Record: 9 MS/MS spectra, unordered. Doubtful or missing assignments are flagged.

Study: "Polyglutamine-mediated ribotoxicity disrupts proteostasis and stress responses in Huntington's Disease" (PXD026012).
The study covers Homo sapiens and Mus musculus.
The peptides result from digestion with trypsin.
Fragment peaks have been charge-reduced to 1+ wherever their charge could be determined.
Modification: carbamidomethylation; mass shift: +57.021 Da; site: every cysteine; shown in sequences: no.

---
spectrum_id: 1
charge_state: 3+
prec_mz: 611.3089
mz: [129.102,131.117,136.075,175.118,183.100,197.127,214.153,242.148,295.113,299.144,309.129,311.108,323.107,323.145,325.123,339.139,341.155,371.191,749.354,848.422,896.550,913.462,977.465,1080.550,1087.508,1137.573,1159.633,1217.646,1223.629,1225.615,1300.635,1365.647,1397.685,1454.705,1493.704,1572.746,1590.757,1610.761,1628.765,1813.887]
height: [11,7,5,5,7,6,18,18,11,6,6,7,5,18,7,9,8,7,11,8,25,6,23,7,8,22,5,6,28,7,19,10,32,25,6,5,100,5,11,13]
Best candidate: QIPQATASMKDGKWDR
Confidence in the match: 90%
Alternative assignments: none
From protein: D-3-phosphoglycerate dehydrogenase (Phgdh, Q61753); Protein positions: 120-135
Matched peaks:
m/z 175.118: y1
m/z 214.153: a2
m/z 242.148: b2
m/z 1365.647: y12
m/z 1493.704: y13
m/z 1572.746: y14-H2O
m/z 1590.757: y14

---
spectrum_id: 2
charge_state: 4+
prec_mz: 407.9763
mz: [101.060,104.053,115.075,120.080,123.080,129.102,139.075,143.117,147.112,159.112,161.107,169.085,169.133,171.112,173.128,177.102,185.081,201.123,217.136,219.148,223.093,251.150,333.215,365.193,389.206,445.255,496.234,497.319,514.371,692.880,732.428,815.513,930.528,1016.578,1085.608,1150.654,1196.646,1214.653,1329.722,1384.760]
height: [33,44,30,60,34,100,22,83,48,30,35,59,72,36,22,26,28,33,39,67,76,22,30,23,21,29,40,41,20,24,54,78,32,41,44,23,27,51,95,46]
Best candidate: LMGLEALKSHIM[Oxidation]AAK
Confidence in the match: 90%
Alternative assignments: none
Matched peaks:
m/z 104.053: M immonium
m/z 129.102: y1-H2O
m/z 147.112: y1
m/z 201.123: y2-NH3
m/z 217.136: a2
m/z 692.880: y13^2+
m/z 1085.608: y10
m/z 1150.654: y11-CH4SO
m/z 1196.646: y11-H2O
m/z 1214.653: y11
m/z 1384.760: y13

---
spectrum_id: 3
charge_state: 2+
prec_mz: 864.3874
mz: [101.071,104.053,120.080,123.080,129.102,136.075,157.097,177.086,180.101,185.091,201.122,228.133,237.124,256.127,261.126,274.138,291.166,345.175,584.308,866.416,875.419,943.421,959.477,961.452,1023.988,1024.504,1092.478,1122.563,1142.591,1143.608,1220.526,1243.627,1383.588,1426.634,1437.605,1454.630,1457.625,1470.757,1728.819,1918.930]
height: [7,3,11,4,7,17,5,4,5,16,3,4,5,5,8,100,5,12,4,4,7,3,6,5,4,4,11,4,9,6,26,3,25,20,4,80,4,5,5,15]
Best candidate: ENDFDRLAMQYAPSA
Confidence in the match: 90%
Alternative assignments: none
From protein: Coatomer subunit epsilon (Cope, O89079); Protein positions: 294-308
Matched peaks:
m/z 101.071: Q immonium
m/z 104.053: M immonium
m/z 120.080: F immonium
m/z 136.075: Y immonium
m/z 157.097: internal-PS-CO
m/z 177.086: y2
m/z 185.091: internal-PS
m/z 256.127: y3-H2O
m/z 274.138: y3
m/z 345.175: y4
m/z 943.421: b8-H2O
m/z 1092.478: b9
m/z 1220.526: b10
m/z 1383.588: b11
m/z 1426.634: a12
m/z 1437.605: b12-NH3
m/z 1454.630: b12

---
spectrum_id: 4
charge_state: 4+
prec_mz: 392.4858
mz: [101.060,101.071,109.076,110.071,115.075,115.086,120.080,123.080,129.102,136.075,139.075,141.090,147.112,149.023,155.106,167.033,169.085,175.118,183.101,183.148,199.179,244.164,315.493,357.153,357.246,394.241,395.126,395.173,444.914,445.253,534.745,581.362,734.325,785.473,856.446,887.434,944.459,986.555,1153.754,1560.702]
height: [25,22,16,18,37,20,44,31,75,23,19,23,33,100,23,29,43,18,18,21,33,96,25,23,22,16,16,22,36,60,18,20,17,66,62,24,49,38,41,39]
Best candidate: KADQKAVDLQILPK
Confidence in the match: 90%
Alternative assignments: none
From protein: Large ribosomal subunit protein eL6 (Rpl6, P47911); Protein positions: 255-268
Matched peaks:
m/z 101.071: Q immonium
m/z 129.102: y1-H2O
m/z 147.112: y1
m/z 244.164: y2
m/z 357.246: y3
m/z 581.362: y5-NH3
m/z 856.446: b8

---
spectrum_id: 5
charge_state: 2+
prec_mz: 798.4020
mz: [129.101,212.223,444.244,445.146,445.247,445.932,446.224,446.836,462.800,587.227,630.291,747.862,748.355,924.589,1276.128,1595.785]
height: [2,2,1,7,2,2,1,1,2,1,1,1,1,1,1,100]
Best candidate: no peptide assigned

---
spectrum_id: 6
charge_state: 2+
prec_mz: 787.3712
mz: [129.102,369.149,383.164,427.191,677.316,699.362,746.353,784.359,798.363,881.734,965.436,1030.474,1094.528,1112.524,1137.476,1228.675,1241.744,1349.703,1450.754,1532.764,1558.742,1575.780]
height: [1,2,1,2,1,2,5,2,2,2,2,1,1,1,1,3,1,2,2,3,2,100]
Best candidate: unknown

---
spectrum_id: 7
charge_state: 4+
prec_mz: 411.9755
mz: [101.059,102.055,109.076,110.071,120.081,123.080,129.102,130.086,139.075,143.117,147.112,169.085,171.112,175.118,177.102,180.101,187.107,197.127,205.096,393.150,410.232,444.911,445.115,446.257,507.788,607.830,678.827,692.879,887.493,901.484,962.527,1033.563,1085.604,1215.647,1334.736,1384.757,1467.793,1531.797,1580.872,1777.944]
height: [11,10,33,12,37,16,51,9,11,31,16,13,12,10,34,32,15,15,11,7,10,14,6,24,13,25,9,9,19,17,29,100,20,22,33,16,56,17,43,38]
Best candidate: LM[Oxidation]GLEALKSHIM[Oxidation]AAK
Confidence in the match: 99%
Alternative assignments: none
Matched peaks:
m/z 102.055: E immonium
m/z 110.071: H immonium
m/z 129.102: y1-H2O
m/z 130.086: y1-NH3
m/z 147.112: y1
m/z 197.127: b2-CH4SO
m/z 507.788: y9^2+
m/z 607.830: y11^2+
m/z 692.879: y13^2+
m/z 901.484: y8
m/z 1085.604: y10
m/z 1384.757: y13
m/z 1467.793: y14-CH4SO
m/z 1531.797: y14

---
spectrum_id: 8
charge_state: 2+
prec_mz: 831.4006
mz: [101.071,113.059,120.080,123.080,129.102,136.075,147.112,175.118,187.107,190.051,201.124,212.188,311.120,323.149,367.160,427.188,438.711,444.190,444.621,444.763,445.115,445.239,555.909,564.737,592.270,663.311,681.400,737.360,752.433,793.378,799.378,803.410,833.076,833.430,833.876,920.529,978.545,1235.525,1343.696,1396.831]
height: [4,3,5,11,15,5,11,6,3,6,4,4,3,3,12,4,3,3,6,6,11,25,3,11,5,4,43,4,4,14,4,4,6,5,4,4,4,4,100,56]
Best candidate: [Acetyl]-M[Oxidation]EPGPDGPAAPGPAAIR
Confidence in the match: 80%
Alternative assignments: other, 20%
Matched peaks:
m/z 175.118: y1
m/z 190.051: b1
m/z 367.160: internal-PGPD
m/z 681.400: y7
m/z 752.433: y8
m/z 920.529: y10
m/z 1343.696: y15

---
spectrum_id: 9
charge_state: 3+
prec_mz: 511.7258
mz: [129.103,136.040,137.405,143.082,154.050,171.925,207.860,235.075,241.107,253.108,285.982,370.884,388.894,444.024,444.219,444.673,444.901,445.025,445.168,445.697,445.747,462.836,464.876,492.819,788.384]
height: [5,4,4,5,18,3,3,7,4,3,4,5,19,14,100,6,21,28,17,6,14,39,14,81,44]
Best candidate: unknown